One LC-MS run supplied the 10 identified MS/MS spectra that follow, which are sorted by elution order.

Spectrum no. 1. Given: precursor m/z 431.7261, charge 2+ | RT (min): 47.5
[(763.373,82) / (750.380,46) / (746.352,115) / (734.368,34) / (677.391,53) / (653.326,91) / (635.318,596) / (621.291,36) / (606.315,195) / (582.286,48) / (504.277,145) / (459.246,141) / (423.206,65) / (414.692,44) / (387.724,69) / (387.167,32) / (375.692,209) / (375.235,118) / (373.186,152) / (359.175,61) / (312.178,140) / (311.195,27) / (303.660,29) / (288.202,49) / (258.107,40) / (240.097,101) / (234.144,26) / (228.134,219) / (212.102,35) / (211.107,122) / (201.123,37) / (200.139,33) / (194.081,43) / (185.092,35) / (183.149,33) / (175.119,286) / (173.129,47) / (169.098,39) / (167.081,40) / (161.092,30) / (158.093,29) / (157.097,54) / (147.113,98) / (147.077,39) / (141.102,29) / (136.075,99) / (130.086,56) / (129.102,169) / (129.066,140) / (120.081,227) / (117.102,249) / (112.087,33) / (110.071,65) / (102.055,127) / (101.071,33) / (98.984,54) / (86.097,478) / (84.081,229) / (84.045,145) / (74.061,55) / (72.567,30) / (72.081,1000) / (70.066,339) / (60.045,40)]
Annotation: {"y_1 +R": 175.119, "y_2 +I": 288.202, "y_3 +S": 375.235, "y_4 +E": 504.277, "y_5 +M": 635.318, "y_6 +Q": 763.373, "b_2 +VQ": 228.134, "b_3 +M": 359.175, "y_1-17": 158.093, "y_6-17": 746.352, "y_6-18^2": 373.186, "b_2-17": 211.107, "a_2": 200.139, "internal-SI-28": 173.129, "internal-SI": 201.123, "S immonium": 60.045, "V immonium": 72.081, "E-18 immonium": 84.045, "L/I immonium": 86.097, "Q immonium": 101.071, "E immonium": 102.055, "R-17 immonium": 112.087}
Best match: VQMESIR (prob. 99%)
Intensity explained: 52%

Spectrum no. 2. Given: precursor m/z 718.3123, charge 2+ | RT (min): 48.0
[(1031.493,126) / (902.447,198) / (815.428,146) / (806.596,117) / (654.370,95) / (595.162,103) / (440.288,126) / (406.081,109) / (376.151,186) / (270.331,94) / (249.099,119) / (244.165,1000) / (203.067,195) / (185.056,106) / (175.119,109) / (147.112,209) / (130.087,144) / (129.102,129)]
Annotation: {"y_1 +K": 147.112, "y_2 +P": 244.165, "y_8": 815.428, "y_9 +S": 902.447, "y_10 +E": 1031.493, "b_2 +DS": 203.067, "y_1-18": 129.102, "y_1-17": 130.087, "b_2-18": 185.056}
Best match: DSSDESDGNSVVPK (prob. 90%)
Intensity explained: 68%

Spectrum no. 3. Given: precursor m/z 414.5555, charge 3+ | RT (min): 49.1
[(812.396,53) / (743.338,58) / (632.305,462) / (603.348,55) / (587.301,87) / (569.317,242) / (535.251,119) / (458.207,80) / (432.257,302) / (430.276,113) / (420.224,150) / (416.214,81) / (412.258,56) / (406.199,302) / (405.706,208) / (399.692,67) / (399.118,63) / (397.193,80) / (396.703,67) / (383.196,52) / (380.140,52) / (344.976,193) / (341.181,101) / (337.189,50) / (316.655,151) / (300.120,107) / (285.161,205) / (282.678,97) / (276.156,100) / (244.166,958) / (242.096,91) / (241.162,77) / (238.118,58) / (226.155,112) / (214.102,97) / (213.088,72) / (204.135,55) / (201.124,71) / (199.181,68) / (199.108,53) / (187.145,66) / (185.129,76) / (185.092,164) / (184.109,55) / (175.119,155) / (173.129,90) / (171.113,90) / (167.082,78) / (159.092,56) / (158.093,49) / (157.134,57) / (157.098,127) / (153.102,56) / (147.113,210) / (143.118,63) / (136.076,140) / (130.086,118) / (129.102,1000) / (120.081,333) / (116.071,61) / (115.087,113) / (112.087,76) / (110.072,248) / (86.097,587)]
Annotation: {"y_1 +K": 147.113, "y_3 +SW": 420.224, "y_4 +D": 535.251, "y_5 +P": 632.305, "y_5^2": 316.655, "b_4": 412.258, "y_1-18": 129.102, "y_1-17": 130.086, "y_7-18": 812.396, "W immonium": 159.092}
Best match: VKPSPTPDSWK (prob. 90%)
Intensity explained: 25%

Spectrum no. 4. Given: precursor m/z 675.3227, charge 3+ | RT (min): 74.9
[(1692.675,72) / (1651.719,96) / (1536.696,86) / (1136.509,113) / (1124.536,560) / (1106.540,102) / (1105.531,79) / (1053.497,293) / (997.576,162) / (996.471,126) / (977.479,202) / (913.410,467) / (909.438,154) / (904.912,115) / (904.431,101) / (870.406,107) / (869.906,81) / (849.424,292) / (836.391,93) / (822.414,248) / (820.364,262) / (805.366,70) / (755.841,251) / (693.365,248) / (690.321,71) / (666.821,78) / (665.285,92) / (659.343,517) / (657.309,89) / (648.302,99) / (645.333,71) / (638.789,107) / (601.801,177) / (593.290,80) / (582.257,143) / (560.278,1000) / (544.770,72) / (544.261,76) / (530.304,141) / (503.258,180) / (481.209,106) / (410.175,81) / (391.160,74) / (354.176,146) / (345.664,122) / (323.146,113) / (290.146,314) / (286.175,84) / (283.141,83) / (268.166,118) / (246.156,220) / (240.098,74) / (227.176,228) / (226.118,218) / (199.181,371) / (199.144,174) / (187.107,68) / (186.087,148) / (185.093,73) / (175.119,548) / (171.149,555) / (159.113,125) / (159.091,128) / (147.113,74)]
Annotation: {"y_1 +R": 175.119, "y_2 +D": 290.146, "y_5 +ERD": 690.321, "y_5^2": 345.664, "y_9^2": 582.257, "y_10^2 +L": 638.789, "y_12^2 +YA": 755.841, "y_13^2 +E": 820.364, "y_14^2 +V": 869.906, "y_15^2 +S": 913.410, "b_2 +VV": 199.144, "b_3 +S": 286.175, "y_15-17^2": 904.912, "b_3-18": 268.166, "b_6-18": 659.343, "b_11-17^2": 601.801, "a_2": 171.149, "y_14^2 iso1": 870.406}
Best match: VVSVEYALKDDDERDDR (prob. 99%)
Intensity explained: 36%

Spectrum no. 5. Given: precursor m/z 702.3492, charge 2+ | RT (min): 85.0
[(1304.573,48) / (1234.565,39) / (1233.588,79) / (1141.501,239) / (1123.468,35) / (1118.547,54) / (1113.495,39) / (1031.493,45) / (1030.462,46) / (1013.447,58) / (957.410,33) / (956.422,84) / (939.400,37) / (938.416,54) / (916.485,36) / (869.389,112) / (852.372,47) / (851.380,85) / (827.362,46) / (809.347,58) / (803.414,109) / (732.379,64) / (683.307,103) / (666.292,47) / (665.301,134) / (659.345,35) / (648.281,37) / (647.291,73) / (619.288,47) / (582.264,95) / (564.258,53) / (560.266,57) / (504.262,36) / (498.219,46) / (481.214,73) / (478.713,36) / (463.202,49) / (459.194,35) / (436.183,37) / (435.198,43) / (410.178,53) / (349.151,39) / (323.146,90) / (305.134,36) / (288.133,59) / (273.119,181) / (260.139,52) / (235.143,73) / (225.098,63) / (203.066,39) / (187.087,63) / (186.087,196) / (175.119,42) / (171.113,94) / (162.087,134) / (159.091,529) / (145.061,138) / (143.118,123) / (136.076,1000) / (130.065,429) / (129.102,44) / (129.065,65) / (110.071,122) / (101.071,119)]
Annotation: {"y_4": 504.262, "y_5 +D": 619.288, "y_6 +L": 732.379, "y_7 +A": 803.414, "y_8 +L": 916.485, "y_10 +SD": 1118.547, "y_11 +D": 1233.588, "b_2 +VA": 171.113, "y_1-18": 129.102, "a_2": 143.118}
Best match: VADSDLALDVEEK (prob. 90%)
Intensity explained: 11%

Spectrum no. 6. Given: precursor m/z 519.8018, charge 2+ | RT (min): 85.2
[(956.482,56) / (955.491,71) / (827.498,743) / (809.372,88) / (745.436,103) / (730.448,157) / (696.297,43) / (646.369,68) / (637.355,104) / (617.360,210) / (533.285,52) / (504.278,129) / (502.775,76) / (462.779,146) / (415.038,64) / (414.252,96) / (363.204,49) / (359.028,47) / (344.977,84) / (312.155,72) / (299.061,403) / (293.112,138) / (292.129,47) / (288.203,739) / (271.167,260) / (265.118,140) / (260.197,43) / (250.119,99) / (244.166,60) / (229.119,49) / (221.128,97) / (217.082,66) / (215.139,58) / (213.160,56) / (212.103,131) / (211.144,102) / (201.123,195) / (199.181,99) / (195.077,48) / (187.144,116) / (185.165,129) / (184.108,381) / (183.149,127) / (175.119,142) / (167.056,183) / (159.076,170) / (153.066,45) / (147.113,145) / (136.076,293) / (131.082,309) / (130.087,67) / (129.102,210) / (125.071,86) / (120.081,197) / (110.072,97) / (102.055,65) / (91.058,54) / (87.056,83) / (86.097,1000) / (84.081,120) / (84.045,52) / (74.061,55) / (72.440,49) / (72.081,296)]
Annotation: {"y_1 +R": 175.119, "y_2 +I": 288.203, "y_4 +TD": 504.278, "y_5 +L": 617.360, "y_6 +L": 730.448, "y_7 +P": 827.498, "y_7^2": 414.252, "y_8^2 +P": 462.779, "b_2 +NP": 212.103, "b_2-17": 195.077, "b_3-17": 292.129, "a_1": 87.056, "a_2": 184.108, "internal-PL-28": 183.149, "internal-LT-28": 187.144, "internal-DI-28": 201.123, "internal-PL": 211.144, "internal-LT": 215.139, "internal-TD": 217.082, "internal-DI": 229.119, "internal-PPLLTD": 637.355, "T immonium": 74.061, "L/I immonium": 86.097}
Best match: NPPLLTDIR (prob. 99%)
Intensity explained: 50%

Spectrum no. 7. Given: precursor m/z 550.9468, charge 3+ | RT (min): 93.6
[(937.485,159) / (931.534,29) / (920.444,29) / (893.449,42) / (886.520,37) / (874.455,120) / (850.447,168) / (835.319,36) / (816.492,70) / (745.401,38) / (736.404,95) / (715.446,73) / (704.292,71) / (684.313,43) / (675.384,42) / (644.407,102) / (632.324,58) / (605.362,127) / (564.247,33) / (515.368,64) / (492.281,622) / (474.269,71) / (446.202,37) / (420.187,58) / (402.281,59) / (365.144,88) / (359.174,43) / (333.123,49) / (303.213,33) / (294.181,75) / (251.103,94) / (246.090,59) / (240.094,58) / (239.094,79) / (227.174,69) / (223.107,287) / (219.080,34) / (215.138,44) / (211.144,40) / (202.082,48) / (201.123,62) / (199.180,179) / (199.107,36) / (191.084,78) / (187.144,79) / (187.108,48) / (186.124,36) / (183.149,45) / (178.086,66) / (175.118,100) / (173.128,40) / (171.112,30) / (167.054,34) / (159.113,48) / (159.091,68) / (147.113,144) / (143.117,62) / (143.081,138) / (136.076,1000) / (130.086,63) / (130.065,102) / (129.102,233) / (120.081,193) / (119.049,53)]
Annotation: {"y_1 +R": 175.118, "y_2 +K": 303.213, "y_3 +V": 402.281, "y_4 +L": 515.368, "y_5 +E": 644.407, "y_6 +A": 715.446, "y_7 +T": 816.492, "y_8^2 +M": 474.269, "b_2 +KG": 186.124, "b_4 +EM": 446.202, "b_6 +EE": 704.292}
Best match: KGEMEEMTAELVKR (prob. 90%)
Intensity explained: 11%
Looks chimeric with: YSNMIPTFK (2+, m/z 550.78): y_1 147.113, b_2 251.103, y_2 294.181, b_3 365.144, y_4 492.281, y_5 605.362, y_6 736.404, y_7 850.447, y_8 937.485

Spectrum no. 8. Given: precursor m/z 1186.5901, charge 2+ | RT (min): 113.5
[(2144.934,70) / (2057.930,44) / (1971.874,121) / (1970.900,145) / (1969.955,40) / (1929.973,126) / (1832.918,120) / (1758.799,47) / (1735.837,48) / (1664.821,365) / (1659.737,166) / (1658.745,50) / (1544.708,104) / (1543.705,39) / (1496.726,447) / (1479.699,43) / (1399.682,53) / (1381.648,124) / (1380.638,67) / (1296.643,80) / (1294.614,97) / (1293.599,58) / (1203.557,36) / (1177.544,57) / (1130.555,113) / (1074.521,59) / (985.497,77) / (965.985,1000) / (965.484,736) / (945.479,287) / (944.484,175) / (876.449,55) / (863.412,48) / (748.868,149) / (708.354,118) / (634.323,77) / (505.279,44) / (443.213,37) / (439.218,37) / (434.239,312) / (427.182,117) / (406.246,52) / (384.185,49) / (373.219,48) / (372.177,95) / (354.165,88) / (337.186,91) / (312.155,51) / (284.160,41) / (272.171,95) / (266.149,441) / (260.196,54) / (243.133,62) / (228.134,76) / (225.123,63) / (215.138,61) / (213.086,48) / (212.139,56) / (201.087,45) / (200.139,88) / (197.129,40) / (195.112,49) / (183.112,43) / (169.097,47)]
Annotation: {"y_2 +IK": 260.196, "y_5 +MNE": 634.323, "y_8 +PVD": 945.479, "y_9 +E": 1074.521, "y_10 +E": 1203.557, "y_12 +PV": 1399.682, "y_13 +P": 1496.726, "y_13^2": 748.868, "y_15 +PA": 1664.821, "y_16 +A": 1735.837, "y_17 +P": 1832.918, "y_18 +P": 1929.973, "y_18^2": 965.484, "b_2 +EI": 243.133, "b_3 +E": 372.177, "b_4 +A": 443.213, "b_7 +PPA": 708.354, "b_9 +PA": 876.449, "y_12-18": 1381.648, "y_13-17": 1479.699, "b_2-18": 225.123, "b_3-18": 354.165, "a_2": 215.138, "internal-AP": 169.097, "internal-PP": 195.112, "internal-PV": 197.129, "internal-EA": 201.087, "internal-APP": 266.149, "internal-PVD": 312.155, "internal-APPA": 337.186, "internal-PPAPA": 434.239, "y_18^2 iso1": 965.985}
Best match: EIEAPPAPAPPVEEPVDMNEIK (prob. 99%)
Intensity explained: 69%
Looks chimeric with: QVSSPDVDYSYGEPTEMLTPR (2+, m/z 1186.04): b_2 228.134, y_2 272.171, y_3 373.219, y_8 944.484, y_10 1130.555, y_12 1380.638, y_13 1543.705, y_14 1658.745

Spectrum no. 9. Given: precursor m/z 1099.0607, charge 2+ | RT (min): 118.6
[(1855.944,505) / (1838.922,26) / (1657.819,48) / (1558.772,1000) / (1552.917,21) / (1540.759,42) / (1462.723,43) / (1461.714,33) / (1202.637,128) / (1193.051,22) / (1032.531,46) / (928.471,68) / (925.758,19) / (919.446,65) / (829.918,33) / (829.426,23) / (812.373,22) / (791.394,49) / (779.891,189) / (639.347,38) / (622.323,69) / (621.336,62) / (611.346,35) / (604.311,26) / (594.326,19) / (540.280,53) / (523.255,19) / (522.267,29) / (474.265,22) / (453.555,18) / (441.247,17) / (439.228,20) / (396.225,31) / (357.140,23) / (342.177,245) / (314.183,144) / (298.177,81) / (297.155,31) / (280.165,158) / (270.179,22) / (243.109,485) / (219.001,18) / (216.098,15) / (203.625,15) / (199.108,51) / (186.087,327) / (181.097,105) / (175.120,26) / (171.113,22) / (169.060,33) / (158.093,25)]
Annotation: {"y_1 +R": 175.120, "y_4 +EAV": 474.265, "y_7 +STE": 791.394, "y_8 +Q": 919.446, "y_9 +L": 1032.531, "y_11 +GL": 1202.637, "y_14 +GSD": 1461.714, "y_15 +P": 1558.772, "y_15^2": 779.891, "y_16 +V": 1657.819, "y_16^2": 829.426, "y_18 +PT": 1855.944, "y_18^2": 928.471, "b_2 +NA": 186.087, "b_3 +G": 243.109, "b_4 +V": 342.177, "b_5 +P": 439.228, "b_6 +T": 540.280, "b_7 +V": 639.347, "y_15-18": 1540.759, "y_18-17": 1838.922, "b_2-17": 169.060, "b_6-18": 522.267, "b_6-17": 523.255, "b_7-18": 621.336, "b_7-17": 622.323, "a_2": 158.093, "a_4": 314.183, "internal-GL": 171.113, "internal-PT-18": 181.097, "internal-PT": 199.108, "internal-QS": 216.098, "internal-VPT-18": 280.165, "internal-VPT": 298.177, "internal-PGSD": 357.140, "y_14 iso1": 1462.723}
Best match: NAGVPTVPGSDGLLQSTEEAVR (prob. 99%)
Intensity explained: 93%

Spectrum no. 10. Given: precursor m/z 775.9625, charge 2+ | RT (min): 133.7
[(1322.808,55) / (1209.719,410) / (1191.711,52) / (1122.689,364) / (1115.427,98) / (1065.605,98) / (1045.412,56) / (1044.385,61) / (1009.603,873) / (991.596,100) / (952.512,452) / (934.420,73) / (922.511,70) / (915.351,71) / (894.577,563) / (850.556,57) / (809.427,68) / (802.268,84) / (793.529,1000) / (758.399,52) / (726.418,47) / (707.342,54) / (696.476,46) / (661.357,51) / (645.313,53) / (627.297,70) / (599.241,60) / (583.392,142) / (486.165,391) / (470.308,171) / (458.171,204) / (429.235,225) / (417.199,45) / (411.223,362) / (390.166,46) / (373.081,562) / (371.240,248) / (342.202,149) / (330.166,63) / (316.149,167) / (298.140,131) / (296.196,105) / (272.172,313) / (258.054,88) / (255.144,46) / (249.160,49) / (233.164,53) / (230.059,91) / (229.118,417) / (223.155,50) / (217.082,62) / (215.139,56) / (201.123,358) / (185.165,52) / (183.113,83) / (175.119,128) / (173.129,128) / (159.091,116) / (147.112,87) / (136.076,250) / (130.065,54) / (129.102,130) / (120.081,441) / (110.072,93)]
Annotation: {"y_1 +R": 175.119, "y_2 +P": 272.172, "y_3 +V": 371.240, "y_4 +V": 470.308, "y_5 +I": 583.392, "y_6 +I": 696.476, "y_7 +P": 793.529, "y_8 +T": 894.577, "y_9 +D": 1009.603, "y_10 +L": 1122.689, "y_11 +S": 1209.719, "y_12 +L": 1322.808, "b_2 +LD": 229.118, "b_3 +L": 342.202, "b_4 +S": 429.235, "b_7 +LDT": 758.399, "y_2-17": 255.144, "y_9-18": 991.596, "y_11-18": 1191.711, "b_4-18": 411.223, "a_2": 201.123, "internal-DT": 217.082, "internal-VVP": 296.196, "internal-DLS-18": 298.140, "internal-DLS": 316.149, "internal-LDT": 330.166, "internal-SLDT": 417.199}
Best match: LDLSLDTPIIVVPR (prob. 99%)
Intensity explained: 59%

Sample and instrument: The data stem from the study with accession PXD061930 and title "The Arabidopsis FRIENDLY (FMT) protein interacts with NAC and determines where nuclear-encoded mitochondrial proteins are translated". The specimen is from Arabidopsis thaliana. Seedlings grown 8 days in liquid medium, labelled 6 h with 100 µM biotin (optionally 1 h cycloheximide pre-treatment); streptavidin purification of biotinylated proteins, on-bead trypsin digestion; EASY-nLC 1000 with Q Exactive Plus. Experimental condition: material: seedlings; time: 8 days growth, 6 h biotin labelling; medium: liquid medium; extract: streptavidin-purified biotinylated proteins, on-bead trypsin digest. Peptides were produced with trypsin as the protease. Mass spectrometer: Q Exactive Plus.